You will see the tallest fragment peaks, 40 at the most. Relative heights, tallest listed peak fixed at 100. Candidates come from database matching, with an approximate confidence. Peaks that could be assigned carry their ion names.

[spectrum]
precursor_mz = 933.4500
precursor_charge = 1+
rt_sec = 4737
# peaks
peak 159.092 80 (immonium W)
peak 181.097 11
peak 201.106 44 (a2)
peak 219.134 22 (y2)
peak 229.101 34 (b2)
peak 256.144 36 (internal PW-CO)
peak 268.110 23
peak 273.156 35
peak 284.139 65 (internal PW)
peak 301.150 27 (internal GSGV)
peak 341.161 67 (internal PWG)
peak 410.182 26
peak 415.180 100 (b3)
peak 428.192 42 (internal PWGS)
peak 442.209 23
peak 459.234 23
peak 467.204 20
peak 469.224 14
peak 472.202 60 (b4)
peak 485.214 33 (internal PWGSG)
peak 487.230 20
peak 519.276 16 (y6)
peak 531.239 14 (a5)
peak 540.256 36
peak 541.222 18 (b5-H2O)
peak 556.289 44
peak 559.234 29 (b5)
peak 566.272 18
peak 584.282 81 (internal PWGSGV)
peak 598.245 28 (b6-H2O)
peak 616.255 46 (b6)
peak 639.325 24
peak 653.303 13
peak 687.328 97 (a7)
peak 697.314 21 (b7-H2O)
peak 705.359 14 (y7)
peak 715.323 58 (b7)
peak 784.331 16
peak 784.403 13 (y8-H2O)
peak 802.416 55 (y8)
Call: MPWGSGVSI
Confidence: 99%
Modifications: none | Calculated mass: 932.4426 Da | Precursor error: +0.1 ppm | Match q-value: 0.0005 | From protein: 7-alpha-hydroxycholest-4-en-3-one 12-alpha-hydroxylase (CYP8B1, Q9UNU6) | Species: Homo sapiens | Precursor neutral mass: 932.443 Da | Stretches of unproven order: S8-I9

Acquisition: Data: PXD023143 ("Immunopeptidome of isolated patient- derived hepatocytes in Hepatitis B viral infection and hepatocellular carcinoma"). The sample was sourced from Homo sapiens. Recorded for this sample: extract: HLA-I bound peptides (immunoprecipitation). Keep in mind that nobody digested this sample with a protease before measuring it. Fragmentation was carried out by HCD, with Orbitrap Fusion Lumos as the instrument.